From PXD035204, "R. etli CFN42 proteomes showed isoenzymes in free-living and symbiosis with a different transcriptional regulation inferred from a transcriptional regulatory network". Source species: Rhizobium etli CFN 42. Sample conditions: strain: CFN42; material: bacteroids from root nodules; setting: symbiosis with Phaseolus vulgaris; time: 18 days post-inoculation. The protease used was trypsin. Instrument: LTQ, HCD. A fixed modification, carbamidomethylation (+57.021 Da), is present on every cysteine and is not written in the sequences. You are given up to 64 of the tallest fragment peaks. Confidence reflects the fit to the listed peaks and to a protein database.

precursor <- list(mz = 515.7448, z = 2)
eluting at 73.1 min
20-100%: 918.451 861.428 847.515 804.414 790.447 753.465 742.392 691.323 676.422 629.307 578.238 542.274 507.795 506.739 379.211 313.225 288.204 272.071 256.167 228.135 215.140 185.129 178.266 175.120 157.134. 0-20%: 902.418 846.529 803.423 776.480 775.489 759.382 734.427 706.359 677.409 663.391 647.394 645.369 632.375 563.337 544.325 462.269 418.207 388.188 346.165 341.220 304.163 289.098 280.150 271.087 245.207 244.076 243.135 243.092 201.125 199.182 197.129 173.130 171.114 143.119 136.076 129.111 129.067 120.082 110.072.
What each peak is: y1 (175.120); y3 (379.211); y4 (542.274); y5 (629.307); y6 (742.392); y7 (902.418); b2 (289.098); b2-H2O (271.087); b2-NH3 (272.071); parent-H2O^2 (506.739); imm. F (120.082); imm. Y (136.076)
Match: QCLSYGFR
Confidence in the match: confident
Elemental formula: C45H67N13O13S; Calculated mass: 1029.4702 Da; Mass error: +4.7 ppm; Bonds covered: 6 of 7; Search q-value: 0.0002; Neutral mass: 1029.475 Da